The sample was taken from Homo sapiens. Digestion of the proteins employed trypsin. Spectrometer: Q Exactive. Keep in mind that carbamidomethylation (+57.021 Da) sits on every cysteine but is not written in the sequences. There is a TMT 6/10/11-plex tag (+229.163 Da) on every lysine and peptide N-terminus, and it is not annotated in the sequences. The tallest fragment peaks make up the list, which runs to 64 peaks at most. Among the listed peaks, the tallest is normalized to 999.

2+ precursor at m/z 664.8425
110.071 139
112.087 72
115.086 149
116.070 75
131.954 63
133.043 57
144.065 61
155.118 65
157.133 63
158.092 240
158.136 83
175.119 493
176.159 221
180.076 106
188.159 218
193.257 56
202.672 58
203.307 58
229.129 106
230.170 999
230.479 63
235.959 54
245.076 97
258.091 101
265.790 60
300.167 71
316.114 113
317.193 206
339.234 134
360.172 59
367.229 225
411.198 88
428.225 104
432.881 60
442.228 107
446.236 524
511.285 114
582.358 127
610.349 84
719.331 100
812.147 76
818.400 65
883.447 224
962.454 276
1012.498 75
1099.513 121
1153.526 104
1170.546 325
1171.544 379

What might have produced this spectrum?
{"HGSVSADEAAR": "99%"}

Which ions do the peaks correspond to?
{"y1 +R": 175.119, "y3 +AA": 317.193, "y4 +E": 446.236, "y7 +SAD": 719.331, "y7^2": 360.172, "y8 +V": 818.400, "y10 +GS": 962.454, "b1 +H": 367.229, "b3 +GS": 511.285, "b4 +V": 610.349, "b7 +SAD": 883.447, "b7^2": 442.228, "b8 +E": 1012.498, "y1-17": 158.092, "y2-17": 229.129, "y3-17": 300.167, "y4-18": 428.225, "a1": 339.234, "a4": 582.358, "int DE": 245.076, "int ADE": 316.114, "immonium H": 110.071, "immonium R-17": 112.087, "cleaved tag": 230.170}

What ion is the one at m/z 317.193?
The signal at m/z 317.193 corresponds to y3, namely the last 3 residues (AAR), charge 1+.

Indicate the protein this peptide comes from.
Ceroid-lipofuscinosis neuronal protein 6 (CLN6, Q9NWW5), residues 29 to 39.

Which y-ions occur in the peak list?
y1, y3, y4, y7, y8 and y10.